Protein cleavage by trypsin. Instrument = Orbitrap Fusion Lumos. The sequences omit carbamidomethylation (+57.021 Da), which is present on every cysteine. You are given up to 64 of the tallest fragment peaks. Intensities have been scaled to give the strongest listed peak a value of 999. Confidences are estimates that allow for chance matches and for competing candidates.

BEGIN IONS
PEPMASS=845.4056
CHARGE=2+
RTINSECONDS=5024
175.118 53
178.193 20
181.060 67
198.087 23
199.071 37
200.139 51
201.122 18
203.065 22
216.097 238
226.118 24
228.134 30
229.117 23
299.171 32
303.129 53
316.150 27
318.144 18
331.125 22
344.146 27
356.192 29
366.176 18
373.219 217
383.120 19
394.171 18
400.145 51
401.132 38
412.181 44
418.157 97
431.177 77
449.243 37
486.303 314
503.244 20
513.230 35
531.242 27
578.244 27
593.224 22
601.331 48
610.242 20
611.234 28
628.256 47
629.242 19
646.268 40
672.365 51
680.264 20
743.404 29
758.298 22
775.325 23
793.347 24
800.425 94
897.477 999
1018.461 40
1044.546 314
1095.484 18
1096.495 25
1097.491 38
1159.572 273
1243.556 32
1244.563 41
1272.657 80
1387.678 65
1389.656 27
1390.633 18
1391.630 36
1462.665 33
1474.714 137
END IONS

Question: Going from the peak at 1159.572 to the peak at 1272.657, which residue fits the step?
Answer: Gap 113.085: leucine or isoleucine (L/I), residue mass 113.084.

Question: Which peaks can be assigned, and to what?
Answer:
175.118,y1
373.219,y3
486.303,y4
601.331,y5
672.365,y6
743.404,y7
800.425,y8
897.477,y9
449.243,y9^2
1044.546,y10
1159.572,y11
1272.657,y12
1387.678,y13
1474.714,y14
216.097,b2
303.129,b3
418.157,b4
531.242,b5
646.268,b6
356.192,y3-17
198.087,b2-18
199.071,b2-17
400.145,b4-18
401.132,b4-17
513.230,b5-18
628.256,b6-18
629.242,b6-17
775.325,b7-18
503.244,a5
201.122,internal DL-28
203.065,internal SD
226.118,internal PGA
229.117,internal DL
316.150,internal SDL
331.125,internal QSD
344.146,internal DLD
412.181,internal PGAAD
431.177,internal SDLD

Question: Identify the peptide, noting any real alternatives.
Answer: SQSDLDFPGAADIPTR
Estimated probability: 99%

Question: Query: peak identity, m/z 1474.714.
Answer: The peak at m/z 1474.714 is the ion y14, which here means the last 14 residues (SDLDFPGAADIPTR), charge 1+.

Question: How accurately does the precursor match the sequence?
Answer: Calculated m/z: 845.4076; error: -2.3 ppm.

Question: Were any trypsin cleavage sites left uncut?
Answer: None.